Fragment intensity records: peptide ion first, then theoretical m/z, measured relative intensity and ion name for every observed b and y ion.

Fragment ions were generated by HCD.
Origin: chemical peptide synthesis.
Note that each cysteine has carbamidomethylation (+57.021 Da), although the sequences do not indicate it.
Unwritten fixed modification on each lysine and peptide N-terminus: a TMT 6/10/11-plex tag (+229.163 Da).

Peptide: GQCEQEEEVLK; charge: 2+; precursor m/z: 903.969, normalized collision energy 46
287.1917	100	b1
376.2757	89	y1
415.2502	99	b2
489.3598	43	y2
575.2809	55	b3
588.4282	21	y3
704.3235	81	b4
717.4708	8	y4
832.3821	66	b5
846.5134	4	y5
961.4247	55	b6
1090.4673	41	b7
1219.5099	21	b8

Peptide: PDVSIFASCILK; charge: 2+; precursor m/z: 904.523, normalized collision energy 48
327.2230	1	b1
376.2757	28	y1
442.2499	100	b2
489.3598	11	y2
541.3184	24	b3
602.4438	3	y3
628.3503	38	b4
741.4344	15	b5
762.4745	2	y4
849.5065	2	y5
888.5028	9	b6
920.5436	1	y6
959.5400	4	b7

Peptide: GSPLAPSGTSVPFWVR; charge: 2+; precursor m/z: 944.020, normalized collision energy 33
175.1190	30	y1
274.1874	5	y2
287.1917	22	b1
374.2237	82	b2
460.2667	4	y3
471.2765	3	b3
524.7823	3	y9 2+
584.3605	62	b4
607.3351	1	y4
616.8248	4	y11 2+
652.3433	2	y12 2+
655.3976	100	b5
704.3879	28	y5
752.4504	1	b6
757.4117	3	y14 2+
803.4563	4	y6
839.4824	3	b7
890.4883	6	y7
896.5039	3	b8
991.5359	2	y8
997.5516	4	b9
1048.5575	5	y9
1084.5836	11	b10
1135.5895	6	y10
1183.6520	21	b11
1232.6422	85	y11
1303.6793	21	y12
1416.7634	4	y13
1427.7732	3	b13
1513.8162	25	y14
1600.8481	4	y15
1613.8525	1	b14

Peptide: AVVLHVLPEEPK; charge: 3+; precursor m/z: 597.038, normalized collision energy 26
375.2472	81	b5 2+
414.7369	33	y5 2+
424.7814	100	b6 2+
471.2789	13	y6 2+
473.3285	26	y2
481.3234	63	b7 2+
499.3441	2	b3
529.8498	1	b8 2+
589.3425	1	y8 2+
594.3711	4	b9 2+
602.3711	7	y3
612.4282	16	b4
658.8924	10	b10 2+
731.4137	5	y4
749.4871	8	b5
828.4664	91	y5
848.5555	9	b6
941.5505	15	y6
961.6396	13	b7
1040.6189	3	y7

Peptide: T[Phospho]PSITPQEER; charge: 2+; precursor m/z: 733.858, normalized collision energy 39
175.1190	41	y1
304.1616	42	y2
411.1842	52	b1
433.2041	4	y3
561.2627	1	y4
658.3155	37	y5
708.3531	1	b4
759.3632	19	y6
809.4008	1	b5
872.4472	11	y7
959.4792	21	y8
1056.5320	100	y9

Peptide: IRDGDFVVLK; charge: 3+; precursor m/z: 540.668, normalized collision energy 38
307.6948	28	b3 2+
336.2055	1	b4 2+
343.2543	1	b1
376.2757	42	y1
393.7190	100	b5 2+
467.2532	28	b6 2+
489.3598	58	y2
516.7874	27	b7 2+
566.3217	13	b8 2+
588.4282	38	y3
614.3823	4	b3
622.8636	2	b9 2+
687.4966	6	y4
786.4307	13	b5
834.5651	9	y5
933.4991	10	b6
1006.6135	3	y7
1032.5675	7	b7
1131.6360	2	b8

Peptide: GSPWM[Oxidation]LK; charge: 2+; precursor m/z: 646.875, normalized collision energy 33
287.1917	28	b1
374.2237	100	b2
376.2757	52	y1
411.7409	3	y4 2+
460.2673	12	y5 2+
471.2765	2	b3
489.3598	25	y2
503.7833	6	y6 2+
636.3952	9	y3
657.3558	17	b4
804.3912	6	b5
822.4745	2	y4
917.4752	6	b6
919.5273	17	y5
1006.5593	3	y6